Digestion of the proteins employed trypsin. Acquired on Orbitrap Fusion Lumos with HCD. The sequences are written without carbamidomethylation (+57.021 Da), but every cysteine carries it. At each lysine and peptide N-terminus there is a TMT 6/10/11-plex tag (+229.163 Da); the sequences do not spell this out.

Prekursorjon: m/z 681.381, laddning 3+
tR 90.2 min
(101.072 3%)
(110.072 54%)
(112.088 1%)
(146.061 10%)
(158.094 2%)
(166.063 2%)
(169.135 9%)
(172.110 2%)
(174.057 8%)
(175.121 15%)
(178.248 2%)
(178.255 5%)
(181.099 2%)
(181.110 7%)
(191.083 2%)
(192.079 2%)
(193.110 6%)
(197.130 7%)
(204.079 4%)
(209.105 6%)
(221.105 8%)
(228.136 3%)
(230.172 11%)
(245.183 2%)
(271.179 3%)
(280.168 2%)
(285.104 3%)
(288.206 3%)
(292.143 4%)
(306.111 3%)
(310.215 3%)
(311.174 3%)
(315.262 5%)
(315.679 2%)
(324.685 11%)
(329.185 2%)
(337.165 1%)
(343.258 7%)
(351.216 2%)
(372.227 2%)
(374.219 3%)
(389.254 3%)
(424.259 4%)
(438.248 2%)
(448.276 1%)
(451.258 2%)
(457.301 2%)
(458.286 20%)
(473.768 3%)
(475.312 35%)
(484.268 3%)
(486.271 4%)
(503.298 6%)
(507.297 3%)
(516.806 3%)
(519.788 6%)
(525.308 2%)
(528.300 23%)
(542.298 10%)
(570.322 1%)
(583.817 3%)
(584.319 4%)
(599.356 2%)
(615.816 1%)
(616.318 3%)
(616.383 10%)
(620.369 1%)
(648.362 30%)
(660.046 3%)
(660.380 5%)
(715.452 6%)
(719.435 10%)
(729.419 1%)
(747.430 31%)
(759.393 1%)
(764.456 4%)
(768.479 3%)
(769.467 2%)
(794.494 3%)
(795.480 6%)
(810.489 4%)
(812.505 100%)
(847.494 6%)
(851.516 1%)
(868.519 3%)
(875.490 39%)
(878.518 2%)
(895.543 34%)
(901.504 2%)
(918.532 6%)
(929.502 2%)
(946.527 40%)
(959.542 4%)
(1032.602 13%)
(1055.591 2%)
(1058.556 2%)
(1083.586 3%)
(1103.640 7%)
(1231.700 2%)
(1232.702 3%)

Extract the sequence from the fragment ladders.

The precursor appears at m/z 681.381 with charge 3+; its neutral mass is 2041.121 Da.

Beginning at water plus a proton (19.018), read the y ions from the C-terminus:
y1 175.121: +156.103 = R
y2 288.206: +113.085 = L/I
y3 389.254: +101.048 = T
y4 503.298: +114.044 = N
y5 616.383: +113.085 = L/I
y6 715.452: +99.069 = V
y7 812.505: +97.053 = P
y8 959.542: +147.037 = M(+15.99)
From the last y ion up to MH+: 1082.59 = an unassigned stretch

b ladder (N-terminus first), start = proton (1.007):
b1 343.258: +342.251 = L/I with the terminal +229.16
b2 458.286: +115.028 = D
b3 648.362: +190.076 = W(+3.99)
b4 747.430: +99.068 = V
b5 875.490: +128.060 = Q
b6 946.527: +71.037 = A
b7 1083.586: +137.059 = H

IDW(kyn)VQAHM(ox)PVLNTLR matches; calculated mass 2041.098 Da. The steps do not tell L from I, so the letters chosen there are not shown by the ladders.

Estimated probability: 0.90
Fragment ions: 175.121 = y_1 +R; 288.206 = y_2 +L; 389.254 = y_3 +T; 503.298 = y_4 +N; 616.383 = y_5 +L; 715.452 = y_6 +V; 812.505 = y_7 +P; 959.542 = y_8 +M(ox); 584.319 = y_10^2 +AH; 343.258 = b_1 +I; 458.286 = b_2 +D; 648.362 = b_3 +W(kyn); 747.430 = b_4 +V; 875.490 = b_5 +Q; 946.527 = b_6 +A; 1083.586 = b_7 +H; 542.298 = b_7^2; 615.816 = b_8^2 +M(ox); 158.094 = y_1-17; 271.179 = y_2-17; 372.227 = y_3-17; 486.271 = y_4-17; 599.356 = y_5-17; 794.494 = y_7-18; 795.480 = y_7-17; 895.543 = y_8-64; 1032.602 = y_9-64; 1103.640 = y_10-64; 1231.700 = y_11-64; 729.419 = b_4-18; 929.502 = b_6-17; 315.262 = a_1; 620.369 = a_3; 719.435 = a_4; 847.494 = a_5; 918.532 = a_6; 1055.591 = a_7; 660.046 = prec-64^3; 169.135 = PV-28 internal; 181.110 = AH-28 internal; 197.130 = PV internal; 209.105 = AH internal; 228.136 = VQ internal; 285.104 = HM(ox) internal; 306.111 = DW(kyn) internal; 310.215 = PVL internal; 311.174 = LNT-18 internal; 329.185 = LNT internal; 337.165 = QAH internal; 424.259 = PVLN internal; 525.308 = PVLNT internal; 101.072 = imm(Q); 110.072 = imm(H); 112.088 = imm(R-17); 230.172 = whole tag; 660.380 = prec-64^3 13C; 1232.702 = y_11-64 13C